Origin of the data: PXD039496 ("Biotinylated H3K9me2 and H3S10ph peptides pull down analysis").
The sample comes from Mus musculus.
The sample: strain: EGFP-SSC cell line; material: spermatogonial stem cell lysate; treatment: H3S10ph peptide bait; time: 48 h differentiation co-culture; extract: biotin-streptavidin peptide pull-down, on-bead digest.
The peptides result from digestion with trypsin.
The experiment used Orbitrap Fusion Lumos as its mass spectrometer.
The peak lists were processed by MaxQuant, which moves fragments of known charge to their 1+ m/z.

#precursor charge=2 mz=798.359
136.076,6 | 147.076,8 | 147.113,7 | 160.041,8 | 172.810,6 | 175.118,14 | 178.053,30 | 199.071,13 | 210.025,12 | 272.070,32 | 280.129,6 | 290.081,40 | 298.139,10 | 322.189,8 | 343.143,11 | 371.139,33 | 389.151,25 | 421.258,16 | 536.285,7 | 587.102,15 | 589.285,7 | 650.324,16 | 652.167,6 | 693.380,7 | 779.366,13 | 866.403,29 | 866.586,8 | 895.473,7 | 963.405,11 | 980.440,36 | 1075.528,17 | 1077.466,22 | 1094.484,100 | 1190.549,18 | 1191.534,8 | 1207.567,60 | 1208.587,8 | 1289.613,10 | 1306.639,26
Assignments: 175.118 = y(1) +R, 322.189 = y(2) +F, 421.258 = y(3) +V, 536.285 = y(4) +D, 650.324 = y(5) +N, 779.366 = y(6) +E, 866.403 = y(7) +S, 980.440 = y(8) +N, 1094.484 = y(9) +N, 1207.567 = y(10) +L, 1306.639 = y(11) +V, 290.081 = b(2) +EC(+57.02), 389.151 = b(3) +V, 963.405 = y(8)-NH3, 1077.466 = y(9)-NH3, 1190.549 = y(10)-NH3, 1289.613 = y(11)-NH3, 272.070 = b(2)-H2O, 371.139 = b(3)-H2O
Hits:
- EC(+57.02)VLNNSENDVFR (0.99)
Monoisotopic mass: 1594.7046 Da
Source protein: Cell division cycle-associated protein 2 (Cdca2, Q14B71)
Residues: 15-27
Order taken from the database: E1-C2